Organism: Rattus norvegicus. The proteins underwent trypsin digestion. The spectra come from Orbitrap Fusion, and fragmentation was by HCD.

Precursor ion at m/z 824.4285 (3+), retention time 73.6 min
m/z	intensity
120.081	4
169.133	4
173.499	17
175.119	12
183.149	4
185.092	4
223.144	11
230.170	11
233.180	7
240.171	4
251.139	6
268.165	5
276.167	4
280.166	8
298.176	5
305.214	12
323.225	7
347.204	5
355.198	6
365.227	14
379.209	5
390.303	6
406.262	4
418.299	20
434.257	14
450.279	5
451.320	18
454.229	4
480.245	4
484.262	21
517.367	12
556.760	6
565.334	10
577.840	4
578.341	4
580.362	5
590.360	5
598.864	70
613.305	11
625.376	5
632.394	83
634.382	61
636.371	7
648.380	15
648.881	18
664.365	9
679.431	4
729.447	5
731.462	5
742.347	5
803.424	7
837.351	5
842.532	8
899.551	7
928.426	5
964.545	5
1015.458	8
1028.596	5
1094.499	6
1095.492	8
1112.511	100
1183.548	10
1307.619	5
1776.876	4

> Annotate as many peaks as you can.
y1 +R 175.119
y2 +T 276.167
y3 +A 347.204
y4 +H 484.262
y5 +E 613.305
y6 +E 742.347
y7 +W 928.426
y8 +S 1015.458
y9 +P 1112.511
y9++ 556.760
y10 +A 1183.548
b1 +[+304.2071]-L 418.299
b2 +V 517.367
b3 +D 632.394
b4 +P 729.447
b5 +L 842.532
b6 +G 899.551
b7 +E 1028.596
y9-H2O 1094.499
y9-NH3 1095.492
a1 390.303
internal PS 185.092
internal PLG 268.165
intact tag 305.214

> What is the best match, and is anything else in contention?
* [+304.2071]-LVDPLGEM[+15.9949]LAPSWEEHATR (probable)